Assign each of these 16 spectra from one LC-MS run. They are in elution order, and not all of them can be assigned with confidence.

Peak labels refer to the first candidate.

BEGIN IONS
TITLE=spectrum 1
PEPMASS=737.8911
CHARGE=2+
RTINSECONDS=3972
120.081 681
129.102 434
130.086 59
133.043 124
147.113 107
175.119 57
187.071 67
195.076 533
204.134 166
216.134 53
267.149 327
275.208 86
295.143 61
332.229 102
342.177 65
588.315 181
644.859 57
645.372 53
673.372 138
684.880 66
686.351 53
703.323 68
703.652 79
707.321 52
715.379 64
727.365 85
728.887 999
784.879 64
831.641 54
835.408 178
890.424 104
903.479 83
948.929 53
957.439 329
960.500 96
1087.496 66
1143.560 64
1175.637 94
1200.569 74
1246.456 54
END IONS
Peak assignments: y1 +K 147.113, y2 +K 275.208, y8 903.479, y10 +SK(+57.02) 1175.637, y10²⁺ 588.315, y11²⁺ +I 644.859, y12²⁺ +G 673.372, b2 +EG 187.071, b10 1087.496, b11 +L 1200.569, y1-H2O 129.102, y1-NH3 130.086, precursor-H2O²⁺ 728.887
Match: EGISK(+57.02)DEAEALKK
Confidence in the match: 0.35
Could also be: EGISKD(+57.02)EAEALKK (0.10); EGISKDE(+57.02)AEALKK (0.10); EGISKDEAE(+57.02)ALKK (0.10)

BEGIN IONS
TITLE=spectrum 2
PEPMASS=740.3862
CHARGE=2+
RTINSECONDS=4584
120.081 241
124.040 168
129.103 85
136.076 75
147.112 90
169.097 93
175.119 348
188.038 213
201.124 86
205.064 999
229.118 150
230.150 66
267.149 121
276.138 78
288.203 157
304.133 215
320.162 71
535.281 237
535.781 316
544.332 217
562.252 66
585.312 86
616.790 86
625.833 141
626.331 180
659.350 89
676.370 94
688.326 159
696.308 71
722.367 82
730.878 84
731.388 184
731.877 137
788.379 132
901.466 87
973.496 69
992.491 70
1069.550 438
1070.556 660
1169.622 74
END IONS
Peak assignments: y1 +R 175.119, y4 +NVR 544.332, y5 +N(+0.98) 659.350, y11²⁺ 626.331, b2 +VE 229.118, a2 201.124, precursor-H2O²⁺ 731.388, precursor-NH3²⁺ 731.877, imm Y 136.076
Match: VEVTAYSAN(+0.98)NVRR
Confidence in the match: 0.40
Could also be: VEVTAYSANNVRR via the M+1 peak (0.10)

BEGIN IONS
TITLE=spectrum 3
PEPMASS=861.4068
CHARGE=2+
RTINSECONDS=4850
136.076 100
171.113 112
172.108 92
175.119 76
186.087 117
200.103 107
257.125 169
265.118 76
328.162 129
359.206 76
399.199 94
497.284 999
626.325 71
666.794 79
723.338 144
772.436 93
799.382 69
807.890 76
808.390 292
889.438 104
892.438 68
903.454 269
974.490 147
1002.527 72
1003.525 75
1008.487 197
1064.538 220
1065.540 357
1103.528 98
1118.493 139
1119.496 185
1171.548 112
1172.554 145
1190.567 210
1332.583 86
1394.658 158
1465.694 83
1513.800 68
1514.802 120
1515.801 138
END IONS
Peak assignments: y1 +R 175.119, y3 +PS 359.206, y9 903.454, y10 +A 974.490, y11 +E 1103.528, y12 +S 1190.567, y14 +GF 1394.658, y15 +A 1465.694, b2 +NA 186.087, b3 +A 257.125, b4 +A 328.162, y12-H2O 1172.554, internal-AAG 200.103
Match: NAAAGFSEAP(+15.99)TASATPSR
Confidence in the match: 0.65
Could also be: nothing close

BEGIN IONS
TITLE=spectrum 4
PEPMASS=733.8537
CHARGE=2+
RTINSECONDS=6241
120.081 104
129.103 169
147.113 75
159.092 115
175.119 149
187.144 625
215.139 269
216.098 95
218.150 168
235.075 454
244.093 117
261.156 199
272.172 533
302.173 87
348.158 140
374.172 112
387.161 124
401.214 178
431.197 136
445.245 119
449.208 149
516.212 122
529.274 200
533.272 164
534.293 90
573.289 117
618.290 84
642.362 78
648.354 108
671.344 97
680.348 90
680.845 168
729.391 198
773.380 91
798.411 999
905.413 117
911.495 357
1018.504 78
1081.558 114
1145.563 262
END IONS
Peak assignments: no assignments
Match: not identified

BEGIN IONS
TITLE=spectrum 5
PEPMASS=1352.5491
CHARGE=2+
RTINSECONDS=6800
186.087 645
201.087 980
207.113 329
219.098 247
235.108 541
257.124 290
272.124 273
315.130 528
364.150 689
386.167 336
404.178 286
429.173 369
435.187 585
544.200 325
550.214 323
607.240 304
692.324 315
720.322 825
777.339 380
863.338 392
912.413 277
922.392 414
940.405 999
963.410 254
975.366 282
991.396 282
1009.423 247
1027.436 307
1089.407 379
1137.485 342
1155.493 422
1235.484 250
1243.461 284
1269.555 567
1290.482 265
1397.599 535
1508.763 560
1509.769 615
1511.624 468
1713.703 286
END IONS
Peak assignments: y2 +EA 219.098, y4 +NA 404.178, y9 863.338, y10 +Q 991.396, b2 +YA 235.108, b3 +E 364.150, b4 +A 435.187, b5 +N(+0.98) 550.214, b6 +G 607.240, b7 +L 720.322, b8 +G 777.339, b9 +Y 940.405, b10 +S 1027.436, b11 +Q 1155.493, b13 +NQ 1397.599, b14 +N 1511.624, b16 +SD 1713.703, y2-H2O 201.087, y3-H2O 272.124, y4-H2O 386.167, y11-NH3 1089.407, y13-NH3 1290.482, b9-H2O 922.392, b10-H2O 1009.423, b11-H2O 1137.485, a2 207.113, a7 692.324, a9 912.413, internal-AN 186.087, internal-ANA 257.124, internal-NAE 315.130
Match: YAEAN(+0.98)GLGYSQNQNSDQTDGDANAEA
Confidence in the match: 0.98
Could also be: nothing close
Backbone bonds with an ion: 16 of 25

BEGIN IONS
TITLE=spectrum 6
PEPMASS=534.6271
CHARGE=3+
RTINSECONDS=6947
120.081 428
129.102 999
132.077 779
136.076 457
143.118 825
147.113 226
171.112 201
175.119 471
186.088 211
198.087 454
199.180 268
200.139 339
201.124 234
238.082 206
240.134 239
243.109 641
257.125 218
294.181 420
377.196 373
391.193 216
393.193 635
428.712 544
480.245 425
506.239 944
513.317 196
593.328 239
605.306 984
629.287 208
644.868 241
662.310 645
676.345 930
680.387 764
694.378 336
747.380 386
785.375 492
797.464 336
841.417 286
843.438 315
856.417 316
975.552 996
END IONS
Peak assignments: y1 +K 147.113, y2 +F 294.181, y4 +GE 480.245, y5 +I 593.328, y6 +T 694.378, y9 +PAL 975.552, y12²⁺ +GQK 644.868, y13²⁺ +A 680.387, b2 +(+57.02)-GQ 243.109, y1-H2O 129.102, internal-QAG 257.125, imm F 120.081
Match: (+57.02)-GQAGQKPALTIGEFK
Confidence in the match: 0.70
Could also be: nothing close

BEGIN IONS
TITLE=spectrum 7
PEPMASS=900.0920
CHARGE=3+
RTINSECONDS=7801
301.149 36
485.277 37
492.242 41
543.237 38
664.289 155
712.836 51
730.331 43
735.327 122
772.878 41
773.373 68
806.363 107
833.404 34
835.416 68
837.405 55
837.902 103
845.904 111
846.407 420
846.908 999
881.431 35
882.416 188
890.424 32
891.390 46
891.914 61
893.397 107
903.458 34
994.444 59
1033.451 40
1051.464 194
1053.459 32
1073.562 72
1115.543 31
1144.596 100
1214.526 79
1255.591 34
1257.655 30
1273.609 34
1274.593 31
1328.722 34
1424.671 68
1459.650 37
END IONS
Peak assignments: y4 492.242, y6 +GD 664.289, y7 +A 735.327, y8 +A 806.363, y9 +S 893.397, y10 +T 994.444, y11 +G 1051.464, y12 +Y 1214.526, y14 +PL 1424.671, y14²⁺ 712.836, b3 +VSN 301.149, b5 +LA 485.277, b13 1273.609, y11-H2O 1033.451, b13-H2O 1255.591
Match: VSNLAGDNSTVQSPLYGTSAAGDESTR via the M+1 peak
Confidence in the match: 0.90
Could also be: nothing close
Backbone bonds with an ion: 11 of 26

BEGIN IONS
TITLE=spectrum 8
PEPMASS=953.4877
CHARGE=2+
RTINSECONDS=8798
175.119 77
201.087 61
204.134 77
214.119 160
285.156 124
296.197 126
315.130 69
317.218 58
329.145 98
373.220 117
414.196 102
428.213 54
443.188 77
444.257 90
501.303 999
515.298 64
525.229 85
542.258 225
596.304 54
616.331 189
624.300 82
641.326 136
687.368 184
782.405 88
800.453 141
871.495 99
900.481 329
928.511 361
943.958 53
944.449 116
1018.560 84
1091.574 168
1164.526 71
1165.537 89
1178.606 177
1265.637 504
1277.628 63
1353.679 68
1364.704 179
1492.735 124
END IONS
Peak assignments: no assignments
Match: none found

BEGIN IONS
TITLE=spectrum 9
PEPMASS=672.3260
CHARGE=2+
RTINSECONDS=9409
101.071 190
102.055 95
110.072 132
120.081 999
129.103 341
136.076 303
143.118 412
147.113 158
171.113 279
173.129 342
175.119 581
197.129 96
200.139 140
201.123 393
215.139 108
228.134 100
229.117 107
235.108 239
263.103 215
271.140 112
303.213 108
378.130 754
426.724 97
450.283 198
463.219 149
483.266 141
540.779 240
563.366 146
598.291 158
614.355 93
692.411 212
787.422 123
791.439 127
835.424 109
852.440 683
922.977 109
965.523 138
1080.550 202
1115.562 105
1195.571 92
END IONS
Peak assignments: y1 +R 175.119, y2 +K 303.213, y3 +F 450.283, y4 +I 563.366, y5 +E 692.411, y6 +C(+57.02) 852.440, y6²⁺ 426.724, y7 +I 965.523, y7²⁺ 483.266, y8 +D 1080.550, y8²⁺ 540.779, y9 +D 1195.571, y9²⁺ 598.291, b2 +FD 263.103, b3 +D 378.130, a2 235.108, internal-DI-CO 201.123, internal-DI 229.117, imm E 102.055, imm F 120.081
Match: FDDIC(+57.02)EIFKR via the M+1 peak
Confidence in the match: 0.99
Could also be: nothing close
Backbone bonds with an ion: 9 of 9

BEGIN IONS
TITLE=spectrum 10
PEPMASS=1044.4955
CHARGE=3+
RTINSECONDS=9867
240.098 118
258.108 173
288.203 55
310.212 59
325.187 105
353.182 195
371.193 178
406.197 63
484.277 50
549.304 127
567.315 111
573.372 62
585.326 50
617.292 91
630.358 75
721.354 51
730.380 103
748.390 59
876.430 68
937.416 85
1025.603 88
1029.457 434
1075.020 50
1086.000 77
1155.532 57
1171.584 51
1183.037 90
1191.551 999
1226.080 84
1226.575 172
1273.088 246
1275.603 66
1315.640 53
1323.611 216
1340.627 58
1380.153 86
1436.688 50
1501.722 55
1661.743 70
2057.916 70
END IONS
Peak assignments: y2 +LR 288.203, y5 +NVE 630.358, y13 1501.722, y14 +C(+57.02) 1661.743, y16²⁺ +PD 937.416, y18 +PS 2057.916, y18²⁺ 1029.457, y19²⁺ +L 1086.000, y21²⁺ +PN 1191.551, y22²⁺ +Y 1273.088, y23²⁺ +T 1323.611, y24²⁺ +L 1380.153, y25²⁺ +L 1436.688, b2 +EQ 258.108, b3 +L 371.193, b4 +L 484.277, b5 +T 585.326, b6 +Y 748.390, y21-NH3²⁺ 1183.037, b2-H2O 240.098, b3-H2O 353.182, b5-H2O 567.315, b6-H2O 730.380, internal-PNL 325.187
Match: EQLLTYPNLPSPDC(+57.02)PEGKDETDNVELR via the M+2 peak
Confidence in the match: 0.99
Could also be: nothing close
Backbone bonds with an ion: 12 of 26

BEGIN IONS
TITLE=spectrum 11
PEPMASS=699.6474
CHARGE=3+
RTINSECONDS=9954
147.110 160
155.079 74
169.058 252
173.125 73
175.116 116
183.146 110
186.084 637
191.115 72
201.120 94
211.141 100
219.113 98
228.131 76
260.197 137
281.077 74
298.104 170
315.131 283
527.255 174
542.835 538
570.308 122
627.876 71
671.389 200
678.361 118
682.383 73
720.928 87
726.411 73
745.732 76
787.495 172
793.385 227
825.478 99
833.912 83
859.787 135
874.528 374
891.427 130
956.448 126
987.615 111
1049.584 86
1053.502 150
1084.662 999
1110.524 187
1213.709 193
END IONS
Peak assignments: y6 678.361, y7 +D 793.385, y8 +Y 956.448, y9 +P 1053.502, y9²⁺ 527.255, y10 +G 1110.524
Match: SSLTGDDFYGPYDAQNFAK via the M+1 peak
Confidence in the match: 0.90
Could also be: nothing close
Backbone bonds with an ion: 5 of 18

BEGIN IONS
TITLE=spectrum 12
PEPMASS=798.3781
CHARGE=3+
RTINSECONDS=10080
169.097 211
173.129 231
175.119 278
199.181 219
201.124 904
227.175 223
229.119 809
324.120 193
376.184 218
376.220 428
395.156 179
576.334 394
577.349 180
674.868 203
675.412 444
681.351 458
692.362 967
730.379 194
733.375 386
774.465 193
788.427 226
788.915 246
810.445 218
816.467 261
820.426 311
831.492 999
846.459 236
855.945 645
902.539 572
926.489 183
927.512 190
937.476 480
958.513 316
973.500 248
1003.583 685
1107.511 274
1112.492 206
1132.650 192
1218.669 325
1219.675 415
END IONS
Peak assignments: y6 692.362, y9 +SDW(+31.99) 1112.492, b6 810.445
Match: YKIEYIVEDGASDW(+31.99)PTFAEK
Confidence in the match: 0.35
Could also be: nothing close

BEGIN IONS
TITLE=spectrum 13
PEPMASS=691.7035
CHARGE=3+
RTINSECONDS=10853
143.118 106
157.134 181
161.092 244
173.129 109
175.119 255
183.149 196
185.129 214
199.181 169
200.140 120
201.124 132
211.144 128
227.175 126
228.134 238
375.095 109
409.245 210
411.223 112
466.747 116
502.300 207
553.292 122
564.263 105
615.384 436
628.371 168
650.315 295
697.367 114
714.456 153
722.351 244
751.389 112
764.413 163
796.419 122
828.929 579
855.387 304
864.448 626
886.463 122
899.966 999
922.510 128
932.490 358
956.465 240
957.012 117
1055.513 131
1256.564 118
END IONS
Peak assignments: y2 +AA 161.092, b6 650.315, b14²⁺ 764.413, b15²⁺ +E 828.929, b16²⁺ +A 864.448, b17²⁺ +A 899.966, internal-APIE 411.223
Match: YKSGVDPEELKAPIEAALAA via the M+1 peak
Confidence in the match: 0.90
Could also be: nothing close
Backbone bonds with an ion: 6 of 19

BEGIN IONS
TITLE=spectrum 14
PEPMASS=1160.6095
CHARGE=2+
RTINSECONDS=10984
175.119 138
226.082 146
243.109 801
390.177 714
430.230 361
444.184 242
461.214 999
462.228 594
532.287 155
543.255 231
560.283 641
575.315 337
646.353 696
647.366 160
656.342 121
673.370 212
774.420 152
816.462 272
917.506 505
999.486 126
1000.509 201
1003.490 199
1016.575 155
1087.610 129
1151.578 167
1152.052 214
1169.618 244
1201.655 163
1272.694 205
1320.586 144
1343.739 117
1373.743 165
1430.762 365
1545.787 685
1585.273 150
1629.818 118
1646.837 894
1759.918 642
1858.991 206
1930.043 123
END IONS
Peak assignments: y5 462.228, y6 +L 575.315, y7 +A 646.353, y9 +GI 816.462, y10 +T 917.506, y11 +V 1016.575, y12 +A 1087.610, y13 +N 1201.655, y14 +A 1272.694, y15 +T 1373.743, y16 +G 1430.762, y17 +N(+0.98) 1545.787, y18 +T 1646.837, y19 +L 1759.918, y20 +V 1858.991, y21 +A 1930.043, b2 +NQ 243.109, b3 +F 390.177, b4 +A 461.214, b5 +V 560.283, b6 +L 673.370, b7 +T 774.420, y18-NH3 1629.818, b2-NH3 226.082, b4-NH3 444.184, b5-NH3 543.255, b6-NH3 656.342, a5 532.287, precursor-NH3²⁺ 1151.578
Match: NQFAVLTN(+0.98)GTANAVTGIALGGSNK via the M+1 peak
Confidence in the match: 0.90
Could also be: nothing close
Backbone bonds with an ion: 17 of 23

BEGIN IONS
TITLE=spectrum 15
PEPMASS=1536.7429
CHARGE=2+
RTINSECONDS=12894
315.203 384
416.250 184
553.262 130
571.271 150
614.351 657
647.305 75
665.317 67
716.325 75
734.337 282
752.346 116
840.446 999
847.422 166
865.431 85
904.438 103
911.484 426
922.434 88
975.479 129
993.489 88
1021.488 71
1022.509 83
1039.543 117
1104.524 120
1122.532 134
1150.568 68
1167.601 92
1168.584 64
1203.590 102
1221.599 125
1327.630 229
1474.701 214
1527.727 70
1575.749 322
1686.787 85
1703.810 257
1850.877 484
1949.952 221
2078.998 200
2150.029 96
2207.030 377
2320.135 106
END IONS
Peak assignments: y3 +PAK 315.203, y4 +T 416.250, y6 +PT 614.351, y8 +PE 840.446, y9 +A 911.484, y10 +Q 1039.543, y11 +Q 1167.601, y12 +C(+57.02) 1327.630, y13 +F 1474.701, y14 +T 1575.749, y15 +Q 1703.810, y16 +F 1850.877, y17 +V 1949.952, y17²⁺ 975.479, y18 +E 2078.998, y19 +A 2150.029, y20 +G 2207.030, y21 +L 2320.135, b7 752.346, b8 +L 865.431, b10 +GA 993.489, b11 +E 1122.532, b12 +V 1221.599, y10-NH3 1022.509, y11-NH3 1150.568, y15-NH3 1686.787, b6-H2O 571.271, b7-H2O 734.337, b8-H2O 847.422, b9-H2O 904.438, b11-H2O 1104.524, b12-H2O 1203.590, precursor-NH3²⁺ 1527.727
Match: SITGTEYLGAEVFQTFC(+57.02)QQAPEPTTPAK via the M+1 peak
Confidence in the match: 0.99
Could also be: nothing close
Backbone bonds with an ion: 17 of 27

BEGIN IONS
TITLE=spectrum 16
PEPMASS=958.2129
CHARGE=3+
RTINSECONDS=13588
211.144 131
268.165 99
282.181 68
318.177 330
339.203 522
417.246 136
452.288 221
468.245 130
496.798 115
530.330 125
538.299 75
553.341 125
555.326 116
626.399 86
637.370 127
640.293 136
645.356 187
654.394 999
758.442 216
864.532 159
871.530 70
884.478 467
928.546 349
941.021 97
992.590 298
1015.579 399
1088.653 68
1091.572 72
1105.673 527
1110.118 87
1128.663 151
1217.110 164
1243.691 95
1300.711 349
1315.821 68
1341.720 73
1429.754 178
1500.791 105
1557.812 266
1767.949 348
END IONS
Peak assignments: y3 +GNK 318.177, y4 +V 417.246, y5 +L 530.330, y6 +D 645.356, y7 +I 758.442, y8 +I 871.530, y9 +G 928.546, y10 +S 1015.579, y11 +L 1128.663, y12 +D 1243.691, y13 +G 1300.711, y14 +E 1429.754, y15 +A 1500.791, y16 +G 1557.812, y18 +PI 1767.949, y18²⁺ 884.478, y19²⁺ +L 941.021, y22²⁺ +PIQ 1110.118, b5 555.326, b6 +V 654.394, b8 +PI 864.532, b9 +Q 992.590, b9²⁺ 496.798, b10 +L 1105.673, b10²⁺ 553.341, b12 +PI 1315.821, b2-NH3 282.181, b5-NH3 538.299, b6-NH3 637.370, b10-NH3 1088.653, a6 626.399, internal-PI 211.144, internal-AVP 268.165, internal-PIQ 339.203, internal-PIQL 452.288, internal-PIGAE 468.245
Match: (+57.02)-LKANAVPIQLPIGAEGDLSGIIDLVGNK
Confidence in the match: 0.55
Could also be: LK(+57.02)ANAVPIQLPIGAEGDLSGIIDLVGNK (0.15)

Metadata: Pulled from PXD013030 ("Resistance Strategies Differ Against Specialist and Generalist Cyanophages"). The sample: organism: Synechococcus; treatment: cyanophage infection. For digestion, trypsin was used. Mass spectrometer: Q Exactive. Fragmentation method: HCD.